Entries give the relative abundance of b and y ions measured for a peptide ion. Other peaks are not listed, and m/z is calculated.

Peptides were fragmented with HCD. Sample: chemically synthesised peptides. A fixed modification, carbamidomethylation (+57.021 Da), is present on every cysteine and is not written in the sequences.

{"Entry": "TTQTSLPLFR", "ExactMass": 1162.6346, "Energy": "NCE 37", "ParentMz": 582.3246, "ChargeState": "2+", "mz": [175.119, 203.103, 322.187, 331.161, 432.209, 435.271, 532.324, 645.408, 732.440, 833.488, 961.547, 1062.594], "rel_int": [992, 1125, 702, 302, 127, 534, 10000, 2166, 5889, 7783, 3652, 137], "annotation": ["y1", "b2", "y2", "b3", "b4", "y3", "y4", "y5", "y6", "y7", "y8", "y9"]}

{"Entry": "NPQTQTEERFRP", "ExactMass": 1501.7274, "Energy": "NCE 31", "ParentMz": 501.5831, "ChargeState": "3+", "mz": [116.071, 212.103, 272.172, 288.174, 340.162, 352.696, 417.217, 419.240, 441.209, 467.741, 531.770, 575.341, 582.294, 616.289, 646.323, 670.315, 694.849], "rel_int": [440, 329, 71, 432, 330, 2423, 792, 153, 106, 3894, 2864, 79, 10000, 91, 6011, 114, 1337], "annotation": ["y1", "b2", "y2", "y4++", "b3", "y5++", "y6++", "y3", "b4", "y7++", "y8++", "y4", "y9++", "b10++", "y10++", "b6", "y11++"]}

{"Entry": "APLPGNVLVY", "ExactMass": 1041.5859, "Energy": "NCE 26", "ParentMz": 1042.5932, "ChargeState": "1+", "mz": [169.097, 281.150, 282.181, 379.234, 436.255, 550.298, 649.367, 761.419, 762.451, 861.519, 874.503, 971.556], "rel_int": [98, 51, 182, 211, 408, 1016, 4565, 10000, 4399, 6191, 1082, 508], "annotation": ["b2", "y2", "b3", "b4", "b5", "b6", "b7", "y7", "b8", "b9", "y8", "y9"]}

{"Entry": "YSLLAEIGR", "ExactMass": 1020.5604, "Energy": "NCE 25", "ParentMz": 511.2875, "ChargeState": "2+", "mz": [175.119, 232.140, 251.103, 273.156, 329.698, 345.224, 364.187, 386.240, 429.756, 474.267, 477.271, 545.304, 548.308, 658.388, 677.350, 771.472, 790.435, 847.456, 858.504], "rel_int": [118, 607, 2827, 21, 177, 1022, 2124, 1055, 124, 2573, 810, 10000, 209, 6401, 147, 4121, 42, 10, 2162], "annotation": ["y1", "y2", "b2", "y5++", "y6++", "y3", "b3", "y7++", "y8++", "y4", "b4", "y5", "b5", "y6", "b6", "y7", "b7", "b8", "y8"]}

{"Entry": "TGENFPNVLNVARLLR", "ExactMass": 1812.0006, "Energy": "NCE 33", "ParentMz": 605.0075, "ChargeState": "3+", "mz": [159.076, 175.119, 288.119, 402.162, 477.814, 527.348, 549.230, 584.370, 632.896, 706.430, 763.452, 819.952, 827.973, 856.484], "rel_int": [958, 957, 348, 311, 437, 246, 318, 777, 10000, 2180, 2595, 351, 1221, 845], "annotation": ["b2", "y1", "b3", "b4", "y8++", "y9++", "b5", "y10++", "y11++", "y12++", "y13++", "b15++", "y14++", "y15++"]}

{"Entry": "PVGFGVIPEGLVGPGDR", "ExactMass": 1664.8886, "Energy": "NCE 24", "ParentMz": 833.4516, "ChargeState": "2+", "mz": [175.119, 197.128, 254.150, 401.218, 444.220, 458.240, 498.759, 501.242, 557.308, 600.310, 670.392, 735.391, 770.416, 784.925, 899.458, 996.511, 1066.593, 1109.595, 1165.662, 1208.663, 1265.685, 1412.753, 1469.775], "rel_int": [364, 739, 728, 1047, 331, 783, 291, 951, 3594, 369, 4905, 812, 495, 232, 225, 10000, 222, 2957, 508, 523, 1510, 367, 1068], "annotation": ["y1", "b2", "b3", "b4", "y4", "b5", "y10++", "y5", "b6", "y6", "b7", "y15++", "y8", "y16++", "y9", "y10", "b11", "y11", "b12", "y12", "y13", "y14", "y15"]}